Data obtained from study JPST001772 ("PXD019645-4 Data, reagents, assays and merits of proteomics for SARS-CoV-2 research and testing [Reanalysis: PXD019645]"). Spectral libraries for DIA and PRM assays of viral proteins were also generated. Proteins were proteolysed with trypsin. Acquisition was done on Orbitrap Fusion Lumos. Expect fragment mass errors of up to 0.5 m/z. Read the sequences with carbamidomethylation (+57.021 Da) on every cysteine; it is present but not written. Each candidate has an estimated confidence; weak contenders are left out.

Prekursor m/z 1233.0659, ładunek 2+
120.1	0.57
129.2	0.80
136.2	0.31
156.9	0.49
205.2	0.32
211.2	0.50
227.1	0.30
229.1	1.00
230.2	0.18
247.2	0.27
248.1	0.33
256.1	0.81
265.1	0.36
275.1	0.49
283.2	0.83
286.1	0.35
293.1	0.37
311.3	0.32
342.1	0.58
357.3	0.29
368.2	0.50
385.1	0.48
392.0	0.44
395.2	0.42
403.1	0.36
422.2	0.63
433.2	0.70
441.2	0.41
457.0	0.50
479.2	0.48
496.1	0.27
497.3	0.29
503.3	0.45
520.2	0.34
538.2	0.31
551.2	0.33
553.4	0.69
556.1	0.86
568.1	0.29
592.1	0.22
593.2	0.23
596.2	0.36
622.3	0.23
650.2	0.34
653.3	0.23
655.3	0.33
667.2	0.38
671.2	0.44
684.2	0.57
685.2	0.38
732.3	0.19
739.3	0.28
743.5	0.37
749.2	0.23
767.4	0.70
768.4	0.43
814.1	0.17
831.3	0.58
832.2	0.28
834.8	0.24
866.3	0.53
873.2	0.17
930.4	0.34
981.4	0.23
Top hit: GVVEYFGLDPEDVDVM[Oxidation]MGTFTK
Estimated probability: 95%
Modified residues: oxidation on M16 | Molecular formula: C110H165N23O37S2 | Mass error: -0.2 ppm | Intensity explained: 22% | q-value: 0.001 | Stretches of unproven order: G1-V2, Y5-D14, T21-K22
What each peak is: imm F (120.1), b2 (156.9), y2 (248.1), b3 (256.1), b4 (385.1), y3 (395.2), y4 (496.1), y5 (553.4), y6 (684.2), y7 (831.3), y7 M+1 (832.2), y8 (930.4)